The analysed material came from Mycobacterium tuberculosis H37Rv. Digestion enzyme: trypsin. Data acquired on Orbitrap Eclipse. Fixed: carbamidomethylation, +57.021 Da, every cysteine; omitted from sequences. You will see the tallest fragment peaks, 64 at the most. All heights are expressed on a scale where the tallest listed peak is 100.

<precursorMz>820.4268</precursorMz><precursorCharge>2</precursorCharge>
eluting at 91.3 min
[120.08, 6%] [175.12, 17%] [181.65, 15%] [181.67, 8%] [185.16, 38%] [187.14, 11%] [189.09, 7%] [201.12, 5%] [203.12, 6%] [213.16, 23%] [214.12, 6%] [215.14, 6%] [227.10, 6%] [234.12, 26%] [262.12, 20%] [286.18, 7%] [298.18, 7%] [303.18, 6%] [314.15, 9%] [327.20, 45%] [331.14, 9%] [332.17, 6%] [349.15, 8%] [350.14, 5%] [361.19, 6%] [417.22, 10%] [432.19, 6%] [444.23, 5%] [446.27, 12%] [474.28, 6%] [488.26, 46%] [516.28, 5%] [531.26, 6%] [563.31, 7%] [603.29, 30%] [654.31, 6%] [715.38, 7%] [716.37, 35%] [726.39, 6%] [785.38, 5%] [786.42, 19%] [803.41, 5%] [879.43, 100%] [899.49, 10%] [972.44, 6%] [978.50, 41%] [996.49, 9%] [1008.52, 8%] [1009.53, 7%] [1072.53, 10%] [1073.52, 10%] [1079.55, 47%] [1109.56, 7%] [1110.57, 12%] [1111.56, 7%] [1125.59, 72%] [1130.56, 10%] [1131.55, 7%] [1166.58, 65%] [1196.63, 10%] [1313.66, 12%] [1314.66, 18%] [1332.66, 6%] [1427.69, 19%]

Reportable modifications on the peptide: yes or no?
Modifications to report: none.

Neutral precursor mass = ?
The expression (m/z − 1.00728) × 2 evaluates to 1638.839 Da.

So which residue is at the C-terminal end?
It is arginine (R).

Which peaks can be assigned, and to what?
Imm-F 120.08 | y1 175.12 | a2 185.16 | int(TV) 201.12 | b2 213.16 | int(VN) 214.12 | int(NF-CO) 234.12 | int(NF) 262.12 | y2 303.18 | b3 327.20 | int(NFS-H2O) 331.14 | int(NFS) 349.15 | int(VNF) 361.19 | y3 417.22 | a4 446.27 | b4 474.28 | y4 488.26 | y5 603.29 | y6 716.37 | y7 879.43 | y8 978.50 | y9 1079.55 | y10 1166.58 | y11 1313.66 | y11 isotope 1314.66 | y12 1427.69

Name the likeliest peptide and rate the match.
LVNFSTVYLDANQR
Probability correct: 99%